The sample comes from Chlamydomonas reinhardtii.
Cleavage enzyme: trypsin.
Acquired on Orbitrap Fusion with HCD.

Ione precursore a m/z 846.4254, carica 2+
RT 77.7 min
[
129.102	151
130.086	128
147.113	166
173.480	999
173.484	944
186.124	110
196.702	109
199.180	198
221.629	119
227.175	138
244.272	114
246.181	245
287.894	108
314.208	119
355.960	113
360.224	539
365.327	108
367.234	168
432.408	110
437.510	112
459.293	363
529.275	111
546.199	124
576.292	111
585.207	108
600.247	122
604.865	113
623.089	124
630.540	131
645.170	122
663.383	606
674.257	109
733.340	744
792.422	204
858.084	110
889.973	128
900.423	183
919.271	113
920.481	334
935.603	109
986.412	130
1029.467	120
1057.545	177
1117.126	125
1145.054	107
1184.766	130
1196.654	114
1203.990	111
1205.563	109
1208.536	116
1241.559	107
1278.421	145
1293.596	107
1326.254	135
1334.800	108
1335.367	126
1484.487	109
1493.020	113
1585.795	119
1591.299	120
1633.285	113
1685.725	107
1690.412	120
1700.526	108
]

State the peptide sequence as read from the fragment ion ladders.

In neutral form, the 2+ precursor at m/z 846.4254 has a mass of 1690.836 Da.

In the y series, reading runs from the C-terminus and begins at water plus a proton (19.018):
y1 147.113: +128.095 = K
y2 246.181: +99.068 = V
y3 360.224: +114.043 = N
y4 459.293: +99.069 = V
y6 663.383: +204.090 = a gap that may be F + G (this step gives no order)
y7 792.422: +129.039 = E
y? 920.481: +128.059 = a gap that may be Q, or A + G (this step gives no order)
y? 1057.545: +137.064 = H
y? 1208.536: +150.991 = C(+47.98)
From the final y ion to the whole peptide (MH+): 483.31 = a stretch that the mass alone does not identify

The b series is read from the N-terminus and starts from a proton (1.007):
b2 227.175: +226.168 = maybe L/I + L/I
b3 314.208: +87.033 = S
b? 900.423: +586.215 = a stretch that the mass alone does not identify
b? 1029.467: +129.044 = E

From b 314.208, y 1208.536 and the neutral mass: 170.11 = a gap that may be A + V, or G + L/I (this step gives no order)

Reading, N- to C-terminus: <gap 226.168>S<gap 170.11>C(+47.98)H<gap 128.059>E<gap 204.090>VNVK (unresolved stretches are given as masses).

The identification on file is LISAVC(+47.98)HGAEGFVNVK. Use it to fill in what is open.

LI accounts for the 226.168 gap (calc. 226.168).
AV accounts for the 170.11 gap (calc. 170.106).
GA accounts for the 128.059 gap (calc. 128.059).
GF accounts for the 204.090 gap (calc. 204.090).
Whole peptide: calculated 1690.835 Da, measured 1690.836.

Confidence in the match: 0.90
Annotation: y(1)-H2O+ at 129.102, y(1)-NH3+ at 130.086, y(1)+ at 147.113, a(2)+ at 199.180, b(2)+ at 227.175, y(2)+ at 246.181, b(3)+ at 314.208, y(3)+ at 360.224, b(4)-H2O+ at 367.234, y(4)+ at 459.293, y(10)++ at 529.275, y(6)+ at 663.383, y(14)++ at 733.340, y(7)+ at 792.422, b(9)+ at 900.423, y(9)+ at 920.481, b(10)+ at 1029.467, y(10)+ at 1057.545, y(11)+ at 1208.536